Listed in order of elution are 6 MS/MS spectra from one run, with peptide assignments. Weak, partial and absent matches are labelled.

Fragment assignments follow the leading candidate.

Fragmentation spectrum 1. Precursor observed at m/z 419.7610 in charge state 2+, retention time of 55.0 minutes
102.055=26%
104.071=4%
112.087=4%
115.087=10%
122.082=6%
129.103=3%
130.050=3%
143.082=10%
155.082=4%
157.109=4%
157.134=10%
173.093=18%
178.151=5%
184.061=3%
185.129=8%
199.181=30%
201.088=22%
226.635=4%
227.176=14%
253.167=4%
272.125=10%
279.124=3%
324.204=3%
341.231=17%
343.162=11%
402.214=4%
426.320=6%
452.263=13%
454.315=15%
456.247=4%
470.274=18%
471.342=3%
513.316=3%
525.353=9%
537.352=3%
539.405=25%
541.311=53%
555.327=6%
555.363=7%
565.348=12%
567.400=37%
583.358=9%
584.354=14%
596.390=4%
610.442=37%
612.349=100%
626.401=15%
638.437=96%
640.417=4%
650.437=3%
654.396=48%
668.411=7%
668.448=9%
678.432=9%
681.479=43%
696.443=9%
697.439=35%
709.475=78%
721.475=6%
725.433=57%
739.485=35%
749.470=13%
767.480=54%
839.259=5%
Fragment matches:
y5: 541.311
y6: 612.349
y7: 725.433
b2: 227.176
b4: 454.315
b5: 555.363
b7: 749.470
b5-H2O: 537.352
a2: 199.181
a4: 426.320
a7: 721.475
int. LAR: 341.231
int. RTPP: 452.263
immonium R-NH3: 112.087
Possible sequences:
* LLARTPPA (0.95)
Formula: C38H67N11O10 | Theoretical neutral mass: 837.5072 Da

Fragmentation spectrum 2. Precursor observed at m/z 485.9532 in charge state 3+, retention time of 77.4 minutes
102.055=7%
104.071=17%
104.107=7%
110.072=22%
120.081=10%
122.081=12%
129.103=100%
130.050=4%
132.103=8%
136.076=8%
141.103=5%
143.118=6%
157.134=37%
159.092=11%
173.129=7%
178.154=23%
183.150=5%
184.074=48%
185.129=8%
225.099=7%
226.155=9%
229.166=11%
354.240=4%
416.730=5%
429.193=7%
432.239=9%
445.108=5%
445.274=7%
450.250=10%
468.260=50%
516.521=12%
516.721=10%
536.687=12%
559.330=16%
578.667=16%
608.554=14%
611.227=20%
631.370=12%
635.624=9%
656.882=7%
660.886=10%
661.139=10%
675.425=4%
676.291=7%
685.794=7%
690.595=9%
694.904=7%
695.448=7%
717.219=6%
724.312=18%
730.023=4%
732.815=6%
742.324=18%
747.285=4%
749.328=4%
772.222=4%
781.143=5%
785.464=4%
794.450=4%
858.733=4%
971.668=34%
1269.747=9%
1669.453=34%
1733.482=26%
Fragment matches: -
Possible sequences: unassigned

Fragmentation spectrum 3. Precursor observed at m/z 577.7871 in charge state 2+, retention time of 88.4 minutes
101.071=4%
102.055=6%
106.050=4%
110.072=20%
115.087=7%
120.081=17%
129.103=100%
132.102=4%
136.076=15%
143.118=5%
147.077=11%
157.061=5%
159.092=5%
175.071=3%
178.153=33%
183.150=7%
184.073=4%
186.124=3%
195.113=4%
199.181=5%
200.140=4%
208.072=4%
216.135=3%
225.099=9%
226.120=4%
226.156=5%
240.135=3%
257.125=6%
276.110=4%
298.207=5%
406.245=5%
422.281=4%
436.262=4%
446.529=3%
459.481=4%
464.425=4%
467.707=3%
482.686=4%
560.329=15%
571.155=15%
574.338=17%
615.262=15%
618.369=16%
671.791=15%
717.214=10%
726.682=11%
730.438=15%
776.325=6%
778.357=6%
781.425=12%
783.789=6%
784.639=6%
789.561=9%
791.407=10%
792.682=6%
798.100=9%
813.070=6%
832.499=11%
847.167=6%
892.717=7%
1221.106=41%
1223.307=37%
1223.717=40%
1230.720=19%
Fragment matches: -
Possible sequences: unknown

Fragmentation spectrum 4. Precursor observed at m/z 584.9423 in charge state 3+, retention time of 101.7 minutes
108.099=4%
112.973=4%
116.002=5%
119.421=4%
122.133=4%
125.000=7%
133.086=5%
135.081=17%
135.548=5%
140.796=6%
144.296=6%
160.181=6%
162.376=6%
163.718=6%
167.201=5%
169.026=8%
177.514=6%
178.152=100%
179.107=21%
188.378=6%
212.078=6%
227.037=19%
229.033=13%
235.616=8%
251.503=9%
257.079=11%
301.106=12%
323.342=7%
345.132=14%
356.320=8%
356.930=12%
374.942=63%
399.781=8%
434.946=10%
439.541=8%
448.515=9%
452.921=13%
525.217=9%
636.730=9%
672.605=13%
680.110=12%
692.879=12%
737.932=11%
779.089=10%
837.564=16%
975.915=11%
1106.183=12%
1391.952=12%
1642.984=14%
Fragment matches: -
Possible sequences: not identified

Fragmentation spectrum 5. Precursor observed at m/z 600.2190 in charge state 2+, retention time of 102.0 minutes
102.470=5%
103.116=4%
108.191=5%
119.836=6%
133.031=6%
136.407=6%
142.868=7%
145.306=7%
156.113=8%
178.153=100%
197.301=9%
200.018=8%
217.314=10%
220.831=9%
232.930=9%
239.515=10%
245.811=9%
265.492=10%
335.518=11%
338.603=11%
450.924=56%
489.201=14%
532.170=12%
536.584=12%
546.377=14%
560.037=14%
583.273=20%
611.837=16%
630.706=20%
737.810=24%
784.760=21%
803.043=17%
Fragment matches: -
Possible sequences: no reliable match

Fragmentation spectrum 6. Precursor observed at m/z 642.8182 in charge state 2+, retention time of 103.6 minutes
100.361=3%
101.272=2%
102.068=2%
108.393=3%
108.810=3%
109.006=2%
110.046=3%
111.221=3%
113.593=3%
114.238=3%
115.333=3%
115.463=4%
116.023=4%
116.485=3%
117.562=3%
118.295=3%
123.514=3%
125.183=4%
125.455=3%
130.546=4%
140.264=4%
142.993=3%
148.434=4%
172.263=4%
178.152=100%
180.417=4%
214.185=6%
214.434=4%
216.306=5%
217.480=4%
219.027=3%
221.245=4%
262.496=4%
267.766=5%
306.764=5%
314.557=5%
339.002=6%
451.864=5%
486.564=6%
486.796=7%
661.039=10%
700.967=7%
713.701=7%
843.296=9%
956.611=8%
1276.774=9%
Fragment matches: -
Possible sequences: unassigned

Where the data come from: The material is from Homo sapiens. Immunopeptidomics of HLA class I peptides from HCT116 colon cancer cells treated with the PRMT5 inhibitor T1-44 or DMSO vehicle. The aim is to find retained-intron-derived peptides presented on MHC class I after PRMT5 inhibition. Recorded for this sample: strain: HCT116; material: colon cancer cells. The analysis was done without digesting the sample with a protease. Recorded on Orbitrap Fusion Lumos.